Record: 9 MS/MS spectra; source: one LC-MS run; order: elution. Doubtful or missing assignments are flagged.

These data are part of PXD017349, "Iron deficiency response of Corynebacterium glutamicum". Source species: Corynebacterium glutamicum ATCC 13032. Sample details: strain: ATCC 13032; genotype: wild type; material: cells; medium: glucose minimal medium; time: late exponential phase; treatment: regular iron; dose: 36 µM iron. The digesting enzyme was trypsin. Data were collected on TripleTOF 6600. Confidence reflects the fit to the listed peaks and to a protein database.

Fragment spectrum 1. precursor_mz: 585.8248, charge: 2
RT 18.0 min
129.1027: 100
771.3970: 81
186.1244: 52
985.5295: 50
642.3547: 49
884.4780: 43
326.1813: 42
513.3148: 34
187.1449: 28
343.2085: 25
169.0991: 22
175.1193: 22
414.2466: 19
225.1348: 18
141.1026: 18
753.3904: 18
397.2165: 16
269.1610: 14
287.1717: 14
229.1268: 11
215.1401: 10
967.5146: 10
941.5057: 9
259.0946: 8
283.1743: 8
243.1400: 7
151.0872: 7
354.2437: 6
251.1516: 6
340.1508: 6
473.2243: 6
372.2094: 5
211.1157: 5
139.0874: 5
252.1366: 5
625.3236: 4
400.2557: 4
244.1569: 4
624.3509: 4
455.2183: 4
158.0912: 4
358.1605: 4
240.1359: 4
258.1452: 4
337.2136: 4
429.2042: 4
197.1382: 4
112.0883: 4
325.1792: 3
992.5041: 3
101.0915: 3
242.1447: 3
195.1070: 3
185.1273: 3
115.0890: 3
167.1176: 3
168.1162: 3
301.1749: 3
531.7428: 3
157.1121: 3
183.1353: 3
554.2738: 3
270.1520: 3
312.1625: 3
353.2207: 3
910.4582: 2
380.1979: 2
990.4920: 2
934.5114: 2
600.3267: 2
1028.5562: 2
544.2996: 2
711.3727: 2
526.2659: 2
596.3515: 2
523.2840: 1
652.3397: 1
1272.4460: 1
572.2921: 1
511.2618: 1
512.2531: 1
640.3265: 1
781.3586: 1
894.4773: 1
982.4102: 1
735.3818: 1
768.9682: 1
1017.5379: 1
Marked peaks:
m/z 175.1193: y_1
m/z 343.2085: y_3
m/z 414.2466: y_4
m/z 513.3148: y_5
m/z 642.3547: y_6
m/z 771.3970: y_7
m/z 884.4780: y_8
m/z 985.5295: y_9
m/z 186.1244: b_2
m/z 287.1717: b_3
m/z 400.2557: b_4
m/z 158.0912: y_1-NH3
m/z 229.1268: y_2-NH3
m/z 326.1813: y_3-NH3
m/z 397.2165: y_4-NH3
m/z 624.3509: y_6-H2O
m/z 625.3236: y_6-NH3
m/z 753.3904: y_7-H2O
m/z 967.5146: y_9-H2O
m/z 168.1162: b_2-H2O
m/z 169.0991: b_2-NH3
m/z 269.1610: b_3-H2O
m/z 640.3265: b_6-H2O
m/z 187.1449: internal-TI-CO
m/z 215.1401: internal-TI
m/z 240.1359: internal-APA
m/z 259.0946: internal-EE
m/z 340.1508: internal-EEV-H2O
m/z 358.1605: internal-EEV
m/z 473.2243: internal-TIEE
m/z 112.0883: imm R-NH3
Potential peptides:
1. GKTIEEVAPAR | firm, 99%
Monoisotopic mass: 1169.6404 Da; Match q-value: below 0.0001; Source protein: Small ribosomal subunit protein uS5 (rpsE, Q8NSX5); Position in protein: 191-201; Taxon: Corynebacterium glutamicum

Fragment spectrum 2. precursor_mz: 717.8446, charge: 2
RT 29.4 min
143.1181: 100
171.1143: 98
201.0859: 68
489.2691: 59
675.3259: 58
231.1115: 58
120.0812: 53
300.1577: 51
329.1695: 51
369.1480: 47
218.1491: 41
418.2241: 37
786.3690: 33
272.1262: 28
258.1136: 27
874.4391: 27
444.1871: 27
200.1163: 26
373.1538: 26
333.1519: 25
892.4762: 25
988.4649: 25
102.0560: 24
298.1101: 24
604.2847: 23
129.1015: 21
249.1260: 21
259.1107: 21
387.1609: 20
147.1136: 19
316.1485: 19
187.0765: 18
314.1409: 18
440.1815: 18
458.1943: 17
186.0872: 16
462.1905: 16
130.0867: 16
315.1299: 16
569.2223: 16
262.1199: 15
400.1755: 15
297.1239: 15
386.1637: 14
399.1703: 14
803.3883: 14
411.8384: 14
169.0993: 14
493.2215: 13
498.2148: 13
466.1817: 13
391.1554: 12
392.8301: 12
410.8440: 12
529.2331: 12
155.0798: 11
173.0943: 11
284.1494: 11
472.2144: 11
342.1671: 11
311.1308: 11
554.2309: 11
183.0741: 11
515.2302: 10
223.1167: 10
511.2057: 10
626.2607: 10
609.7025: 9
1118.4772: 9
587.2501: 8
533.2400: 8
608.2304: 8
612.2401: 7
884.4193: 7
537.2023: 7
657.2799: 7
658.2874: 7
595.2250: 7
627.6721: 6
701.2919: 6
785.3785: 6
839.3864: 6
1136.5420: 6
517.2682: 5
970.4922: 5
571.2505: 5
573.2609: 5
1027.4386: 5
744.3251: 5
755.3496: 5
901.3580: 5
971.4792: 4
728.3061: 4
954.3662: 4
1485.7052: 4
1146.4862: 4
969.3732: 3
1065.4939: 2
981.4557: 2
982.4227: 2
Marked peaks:
m/z 147.1136: y_1
m/z 218.1491: y_2
m/z 418.2241: y_4
m/z 489.2691: y_5
m/z 604.2847: y_6
m/z 675.3259: y_7
m/z 803.3883: y_8
m/z 874.4391: y_9
m/z 988.4649: y_10
m/z 171.1143: b_2
m/z 300.1577: b_3
m/z 129.1015: y_1-H2O
m/z 130.0867: y_1-NH3
m/z 329.1695: y_7-H2O^2+
m/z 785.3785: y_8-H2O
m/z 786.3690: y_8-NH3
m/z 143.1181: a_2
m/z 272.1262: internal-AAE
m/z 315.1299: internal-QAD
m/z 386.1637: internal-AQAD
m/z 102.0560: imm E
m/z 120.0812: imm F
Potential peptides:
1. VAEFNAQADAAEAK | firm, 99%
Monoisotopic mass: 1433.6787 Da; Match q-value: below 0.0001; Source protein: DNA repair ATPase (cgR_1776, A0AB72VBL6); Position in protein: 410-423; Taxon: Corynebacterium glutamicum

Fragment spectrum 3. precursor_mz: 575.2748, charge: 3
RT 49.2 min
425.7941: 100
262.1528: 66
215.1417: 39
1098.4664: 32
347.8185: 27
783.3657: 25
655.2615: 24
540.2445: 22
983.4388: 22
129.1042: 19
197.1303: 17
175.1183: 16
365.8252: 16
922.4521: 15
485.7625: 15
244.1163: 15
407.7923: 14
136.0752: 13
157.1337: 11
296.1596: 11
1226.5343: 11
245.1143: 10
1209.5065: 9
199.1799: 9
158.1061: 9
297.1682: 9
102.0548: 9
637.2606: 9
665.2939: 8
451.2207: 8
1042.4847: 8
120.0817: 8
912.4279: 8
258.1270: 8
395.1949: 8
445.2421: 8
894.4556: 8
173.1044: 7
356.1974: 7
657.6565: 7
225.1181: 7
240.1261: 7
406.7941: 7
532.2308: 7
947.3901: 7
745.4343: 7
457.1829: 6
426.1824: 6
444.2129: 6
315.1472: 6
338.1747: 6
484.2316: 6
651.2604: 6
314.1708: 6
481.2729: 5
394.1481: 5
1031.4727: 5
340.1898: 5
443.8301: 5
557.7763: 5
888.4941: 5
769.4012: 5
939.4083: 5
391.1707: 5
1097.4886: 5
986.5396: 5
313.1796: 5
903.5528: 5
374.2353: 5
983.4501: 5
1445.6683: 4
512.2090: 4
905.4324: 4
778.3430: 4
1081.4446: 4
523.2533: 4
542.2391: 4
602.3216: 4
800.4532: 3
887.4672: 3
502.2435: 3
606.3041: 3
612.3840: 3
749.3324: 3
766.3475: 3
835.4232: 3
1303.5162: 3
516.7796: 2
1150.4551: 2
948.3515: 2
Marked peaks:
m/z 175.1183: y_1
m/z 262.1528: y_2
m/z 540.2445: y_4
m/z 655.2615: y_5
m/z 783.3657: y_6
m/z 983.4388: y_8
m/z 1098.4664: y_9
m/z 1226.5343: y_10
m/z 314.1708: b_3
m/z 637.2606: y_5-H2O
m/z 766.3475: y_6-NH3
m/z 1081.4446: y_9-NH3
m/z 1209.5065: y_10-NH3
m/z 296.1596: b_3-H2O
m/z 1445.6683: b_13-NH3
m/z 102.0548: a_1
m/z 215.1417: a_2
m/z 136.0752: imm Y
Potential peptides:
1. ELAAIQDAEKDYDSR | firm, 99%
Monoisotopic mass: 1722.8061 Da; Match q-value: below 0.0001; Source protein: Ferritin (Cgl2526, Q8NMP2); Position in protein: 104-118; Taxon: Corynebacterium glutamicum

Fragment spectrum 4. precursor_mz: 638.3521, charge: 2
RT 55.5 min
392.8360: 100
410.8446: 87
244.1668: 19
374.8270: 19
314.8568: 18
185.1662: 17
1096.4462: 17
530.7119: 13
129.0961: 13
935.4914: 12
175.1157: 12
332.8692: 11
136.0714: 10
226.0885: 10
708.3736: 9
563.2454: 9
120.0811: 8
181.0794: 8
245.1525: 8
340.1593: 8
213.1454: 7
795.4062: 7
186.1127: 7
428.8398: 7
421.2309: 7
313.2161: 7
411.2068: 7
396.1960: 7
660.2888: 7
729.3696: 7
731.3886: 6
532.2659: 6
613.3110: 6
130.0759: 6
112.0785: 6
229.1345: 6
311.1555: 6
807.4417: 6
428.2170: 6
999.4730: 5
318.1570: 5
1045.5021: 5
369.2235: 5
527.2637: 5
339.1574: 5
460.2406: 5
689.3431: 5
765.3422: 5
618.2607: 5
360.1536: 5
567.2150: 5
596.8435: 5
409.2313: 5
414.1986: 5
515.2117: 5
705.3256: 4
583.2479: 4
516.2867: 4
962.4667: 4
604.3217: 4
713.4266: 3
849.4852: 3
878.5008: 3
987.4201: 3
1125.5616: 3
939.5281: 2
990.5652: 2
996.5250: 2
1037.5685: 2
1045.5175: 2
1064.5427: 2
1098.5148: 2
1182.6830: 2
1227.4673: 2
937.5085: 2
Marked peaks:
m/z 175.1157: y_1
m/z 708.3736: y_6
m/z 807.4417: y_7
m/z 935.4914: y_9
m/z 185.1662: a_2
m/z 120.0811: imm F
Potential peptides:
1. VIQGAVSGEFLR | good, 90%
Monoisotopic mass: 1274.6983 Da; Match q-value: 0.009; Source protein: 2-oxoglutarate dehydrogenase E1/E2 component (odhA, Q8NRC3); Position in protein: 318-329; Taxon: Corynebacterium glutamicum

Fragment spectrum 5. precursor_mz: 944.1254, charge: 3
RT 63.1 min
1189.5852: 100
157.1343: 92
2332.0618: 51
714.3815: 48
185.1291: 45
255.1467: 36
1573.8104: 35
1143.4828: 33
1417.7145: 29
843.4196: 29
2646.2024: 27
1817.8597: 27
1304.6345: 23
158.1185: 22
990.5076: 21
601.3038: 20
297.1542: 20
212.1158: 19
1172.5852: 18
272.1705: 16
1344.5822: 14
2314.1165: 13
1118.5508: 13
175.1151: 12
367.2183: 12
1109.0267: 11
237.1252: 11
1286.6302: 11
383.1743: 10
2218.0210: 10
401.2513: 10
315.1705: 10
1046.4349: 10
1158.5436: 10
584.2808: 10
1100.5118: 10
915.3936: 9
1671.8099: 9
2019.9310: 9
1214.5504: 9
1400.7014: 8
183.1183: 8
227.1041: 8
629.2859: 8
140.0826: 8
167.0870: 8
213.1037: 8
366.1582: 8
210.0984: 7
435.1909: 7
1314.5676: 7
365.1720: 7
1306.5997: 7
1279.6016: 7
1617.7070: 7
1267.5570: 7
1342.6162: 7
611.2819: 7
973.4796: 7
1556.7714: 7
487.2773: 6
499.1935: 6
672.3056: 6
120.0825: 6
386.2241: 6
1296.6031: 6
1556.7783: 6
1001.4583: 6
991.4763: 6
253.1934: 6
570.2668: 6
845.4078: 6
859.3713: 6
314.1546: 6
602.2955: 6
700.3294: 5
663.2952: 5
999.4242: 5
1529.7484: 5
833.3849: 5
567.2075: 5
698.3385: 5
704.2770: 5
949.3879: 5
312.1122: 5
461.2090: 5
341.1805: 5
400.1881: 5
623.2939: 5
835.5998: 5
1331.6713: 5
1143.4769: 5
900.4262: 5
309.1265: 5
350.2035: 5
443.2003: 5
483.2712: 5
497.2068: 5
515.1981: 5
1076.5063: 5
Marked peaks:
m/z 272.1705: y_2
m/z 601.3038: y_5
m/z 714.3815: y_6
m/z 843.4196: y_7
m/z 990.5076: y_8
m/z 1118.5508: y_9
m/z 1189.5852: y_10
m/z 1304.6345: y_11
m/z 1417.7145: y_12
m/z 1573.8104: y_13
m/z 1817.8597: y_15
m/z 2019.9310: y_17
m/z 2332.0618: y_20
m/z 2646.2024: y_23
m/z 185.1291: b_2
m/z 255.1467: y_2-NH3
m/z 584.2808: y_5-NH3
m/z 973.4796: y_8-NH3
m/z 1172.5852: y_10-NH3
m/z 1286.6302: y_11-H2O
m/z 1400.7014: y_12-NH3
m/z 1556.7783: y_13-NH3
m/z 1671.8099: y_14-NH3
m/z 900.4262: y_15-H2O^2+
m/z 1001.4583: y_17-H2O^2+
m/z 2218.0210: y_19-NH3
m/z 1109.0267: y_19-H2O^2+
m/z 1214.5504: y_21-H2O^2+
m/z 698.3385: b_13-H2O^2+
m/z 157.1343: a_2
m/z 120.0825: imm F
Potential peptides:
1. AIISNPNTSDEDRLDAQFELNSQPR | firm, 99%
Monoisotopic mass: 2829.3529 Da; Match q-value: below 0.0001; Source protein: Small ribosomal subunit protein uS14 (rpsN, Q8NS17); Position in protein: 29-53; Taxon: Corynebacterium glutamicum

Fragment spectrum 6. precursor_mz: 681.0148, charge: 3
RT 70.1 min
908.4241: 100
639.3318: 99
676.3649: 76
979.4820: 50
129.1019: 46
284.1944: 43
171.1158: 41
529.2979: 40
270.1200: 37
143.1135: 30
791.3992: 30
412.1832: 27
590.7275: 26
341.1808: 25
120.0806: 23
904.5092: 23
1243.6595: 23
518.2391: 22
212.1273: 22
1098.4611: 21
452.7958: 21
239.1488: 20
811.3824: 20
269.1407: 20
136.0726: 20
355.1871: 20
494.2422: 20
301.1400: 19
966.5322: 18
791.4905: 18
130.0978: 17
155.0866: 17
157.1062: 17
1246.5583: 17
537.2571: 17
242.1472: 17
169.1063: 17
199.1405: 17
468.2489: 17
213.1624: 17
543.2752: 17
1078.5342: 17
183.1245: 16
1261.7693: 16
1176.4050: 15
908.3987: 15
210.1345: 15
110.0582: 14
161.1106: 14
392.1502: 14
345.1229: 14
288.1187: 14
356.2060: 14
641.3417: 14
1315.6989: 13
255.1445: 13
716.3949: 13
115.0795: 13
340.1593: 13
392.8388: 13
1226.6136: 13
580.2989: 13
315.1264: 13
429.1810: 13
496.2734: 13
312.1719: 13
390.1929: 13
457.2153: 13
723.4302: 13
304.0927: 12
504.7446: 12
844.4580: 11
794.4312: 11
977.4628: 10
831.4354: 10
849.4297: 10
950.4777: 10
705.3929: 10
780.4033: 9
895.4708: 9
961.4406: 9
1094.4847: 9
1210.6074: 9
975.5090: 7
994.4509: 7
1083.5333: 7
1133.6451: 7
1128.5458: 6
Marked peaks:
m/z 676.3649: y_6
m/z 791.3992: y_7
m/z 975.5090: y_9
m/z 1243.6595: y_12
m/z 1226.6136: y_12-NH3
m/z 780.4033: b_9-H2O
m/z 129.1019: a_2
m/z 120.0806: imm F
Potential peptides:
1. GVVEGGGELPNGAIDFGPTVR | tentative, 60%
2. other | tentative, 40%

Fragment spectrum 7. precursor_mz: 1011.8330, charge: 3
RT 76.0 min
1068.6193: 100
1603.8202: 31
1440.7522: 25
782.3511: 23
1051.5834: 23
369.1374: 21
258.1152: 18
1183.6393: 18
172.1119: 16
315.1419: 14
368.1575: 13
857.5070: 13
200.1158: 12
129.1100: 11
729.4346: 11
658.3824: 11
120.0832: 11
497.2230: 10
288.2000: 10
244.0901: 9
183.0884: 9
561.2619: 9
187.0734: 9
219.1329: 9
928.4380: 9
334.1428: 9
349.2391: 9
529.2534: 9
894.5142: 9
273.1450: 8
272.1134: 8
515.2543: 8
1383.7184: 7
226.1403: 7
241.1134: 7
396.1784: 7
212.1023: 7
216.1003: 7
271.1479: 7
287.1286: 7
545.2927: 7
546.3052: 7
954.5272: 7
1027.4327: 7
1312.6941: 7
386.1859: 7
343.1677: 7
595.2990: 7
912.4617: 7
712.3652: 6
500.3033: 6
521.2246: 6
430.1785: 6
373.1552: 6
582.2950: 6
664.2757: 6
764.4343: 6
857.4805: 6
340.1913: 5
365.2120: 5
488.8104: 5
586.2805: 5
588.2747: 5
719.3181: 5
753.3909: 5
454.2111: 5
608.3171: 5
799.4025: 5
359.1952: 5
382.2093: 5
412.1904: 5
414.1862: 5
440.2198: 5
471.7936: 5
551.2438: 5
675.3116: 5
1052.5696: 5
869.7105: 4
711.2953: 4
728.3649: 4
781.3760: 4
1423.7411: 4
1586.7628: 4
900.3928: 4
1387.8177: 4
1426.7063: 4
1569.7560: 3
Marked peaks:
m/z 288.2000: y_2
m/z 658.3824: y_5
m/z 729.4346: y_6
m/z 365.2120: y_6^2+
m/z 857.5070: y_7
m/z 1068.6193: y_9
m/z 1183.6393: y_10
m/z 1312.6941: y_11
m/z 1383.7184: y_12
m/z 1440.7522: y_13
m/z 1603.8202: y_14
m/z 954.5272: y_8-NH3
m/z 1051.5834: y_9-NH3
m/z 1423.7411: y_13-NH3
m/z 712.3652: y_13-NH3^2+
m/z 1586.7628: y_14-NH3
m/z 368.1575: b_4-H2O
m/z 369.1374: b_4-NH3
m/z 711.2953: b_8-NH3
m/z 212.1023: internal-PN
m/z 244.0901: internal-DAG
m/z 120.0832: imm F
Potential peptides:
1. QAADAGVDAFVAGSAVYGAEDPNKAIQELR | good, 90%
Monoisotopic mass: 3032.4839 Da; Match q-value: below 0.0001; Source protein: Ribulose-phosphate 3-epimerase (rpe, Q8NQ49); Position in protein: 186-215; Taxon: Corynebacterium glutamicum

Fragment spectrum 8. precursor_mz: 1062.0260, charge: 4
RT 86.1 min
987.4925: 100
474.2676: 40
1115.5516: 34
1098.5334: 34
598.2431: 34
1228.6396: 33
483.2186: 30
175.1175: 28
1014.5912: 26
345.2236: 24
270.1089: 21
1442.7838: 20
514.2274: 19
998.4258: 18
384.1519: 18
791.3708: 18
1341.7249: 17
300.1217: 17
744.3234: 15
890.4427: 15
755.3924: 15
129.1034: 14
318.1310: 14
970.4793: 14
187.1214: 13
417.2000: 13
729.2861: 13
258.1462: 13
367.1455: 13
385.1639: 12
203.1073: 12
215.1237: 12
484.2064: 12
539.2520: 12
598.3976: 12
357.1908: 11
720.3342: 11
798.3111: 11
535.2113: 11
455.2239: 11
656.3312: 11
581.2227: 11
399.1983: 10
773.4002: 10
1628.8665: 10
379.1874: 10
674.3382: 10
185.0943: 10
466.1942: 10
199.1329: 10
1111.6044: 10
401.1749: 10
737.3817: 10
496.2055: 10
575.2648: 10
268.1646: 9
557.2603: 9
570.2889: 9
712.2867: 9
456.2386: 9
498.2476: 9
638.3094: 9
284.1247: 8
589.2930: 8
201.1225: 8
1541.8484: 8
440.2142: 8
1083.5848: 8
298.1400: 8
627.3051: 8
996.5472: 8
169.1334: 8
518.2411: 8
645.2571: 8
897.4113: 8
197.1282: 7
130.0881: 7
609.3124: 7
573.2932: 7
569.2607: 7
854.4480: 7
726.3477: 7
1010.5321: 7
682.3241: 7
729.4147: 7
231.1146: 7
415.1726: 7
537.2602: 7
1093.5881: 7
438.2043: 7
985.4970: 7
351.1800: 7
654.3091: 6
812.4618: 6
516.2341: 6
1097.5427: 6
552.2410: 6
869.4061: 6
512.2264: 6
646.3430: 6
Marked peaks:
m/z 175.1175: y_1
m/z 345.2236: y_3
m/z 474.2676: y_4
m/z 589.2930: y_5
m/z 720.3342: y_6
m/z 791.3708: y_7
m/z 890.4427: y_8
m/z 987.4925: y_9
m/z 1115.5516: y_10
m/z 1228.6396: y_11
m/z 1341.7249: y_12
m/z 1442.7838: y_13
m/z 1541.8484: y_14
m/z 1628.8665: y_15
m/z 318.1310: b_3
m/z 417.2000: b_4
m/z 518.2411: b_5
m/z 575.2648: b_6
m/z 674.3382: b_7
m/z 773.4002: b_8
m/z 1014.5912: b_10
m/z 970.4793: y_9-NH3
m/z 1097.5427: y_10-H2O
m/z 1098.5334: y_10-NH3
m/z 185.0943: b_2-H2O
m/z 300.1217: b_3-H2O
m/z 557.2603: b_6-H2O
m/z 656.3312: b_7-H2O
m/z 755.3924: b_8-H2O
m/z 646.3430: a_7
m/z 169.1334: internal-PV-CO
m/z 197.1282: internal-PV
m/z 201.1225: internal-VT
m/z 231.1146: internal-MV
m/z 258.1462: internal-VTG
m/z 268.1646: internal-PVA
m/z 270.1089: internal-PGD
m/z 284.1247: internal-PEG
m/z 384.1519: internal-PGDN
m/z 483.2186: internal-PGDNV
m/z 598.2431: internal-PGDNVD
m/z 645.2571: internal-PEGTEM
Potential peptides:
1. TTDVTGVVKLPEGTEMVMPGDNVDMSVTLIQPVAMDEGLR | firm, 99%
Monoisotopic mass: 4244.0725 Da; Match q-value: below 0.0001; Source protein: Elongation factor Tu (tuf, P42439); Position in protein: 337-376; Taxon: Corynebacterium glutamicum

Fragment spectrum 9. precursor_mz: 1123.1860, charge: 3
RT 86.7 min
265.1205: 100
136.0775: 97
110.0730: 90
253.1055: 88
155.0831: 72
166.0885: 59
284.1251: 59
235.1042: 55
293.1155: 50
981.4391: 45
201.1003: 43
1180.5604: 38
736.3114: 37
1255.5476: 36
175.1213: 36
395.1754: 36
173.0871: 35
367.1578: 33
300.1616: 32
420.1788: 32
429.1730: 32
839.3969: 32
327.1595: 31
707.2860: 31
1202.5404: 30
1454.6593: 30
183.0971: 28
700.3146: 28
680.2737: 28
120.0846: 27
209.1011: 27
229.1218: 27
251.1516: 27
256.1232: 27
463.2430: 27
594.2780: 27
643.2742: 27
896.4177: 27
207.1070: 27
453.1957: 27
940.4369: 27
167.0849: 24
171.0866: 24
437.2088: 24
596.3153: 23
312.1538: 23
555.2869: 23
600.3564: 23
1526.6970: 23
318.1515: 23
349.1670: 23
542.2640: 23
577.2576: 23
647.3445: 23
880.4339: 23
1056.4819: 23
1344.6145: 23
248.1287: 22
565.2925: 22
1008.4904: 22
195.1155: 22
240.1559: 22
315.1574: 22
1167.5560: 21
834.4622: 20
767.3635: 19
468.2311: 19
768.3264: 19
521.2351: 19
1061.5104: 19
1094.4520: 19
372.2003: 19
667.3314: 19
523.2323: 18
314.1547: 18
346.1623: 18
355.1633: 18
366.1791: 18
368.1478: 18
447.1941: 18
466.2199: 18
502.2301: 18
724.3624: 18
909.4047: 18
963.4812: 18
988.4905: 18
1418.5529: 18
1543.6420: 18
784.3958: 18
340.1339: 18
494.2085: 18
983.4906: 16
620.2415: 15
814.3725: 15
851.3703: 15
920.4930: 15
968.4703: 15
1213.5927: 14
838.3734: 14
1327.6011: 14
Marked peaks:
m/z 166.0885: y_1
m/z 453.1957: y_4
m/z 736.3114: y_7
m/z 293.1155: b_2
m/z 1202.5404: b_11
m/z 1344.6145: b_13
m/z 235.1042: y_2-H2O
m/z 447.1941: b_4-H2O
m/z 1255.5476: b_12-H2O
m/z 1454.6593: b_14-H2O
m/z 1526.6970: b_15-NH3
m/z 265.1205: a_2
m/z 284.1251: internal-PGE
m/z 355.1633: internal-PGEA
m/z 366.1791: internal-LHD
m/z 110.0730: imm H
m/z 136.0775: imm Y
Potential peptides:
1. EYATLGDSLHDAAQAYIADIHAGTFPGEAESF | tentative, 60%
2. other | tentative, 40%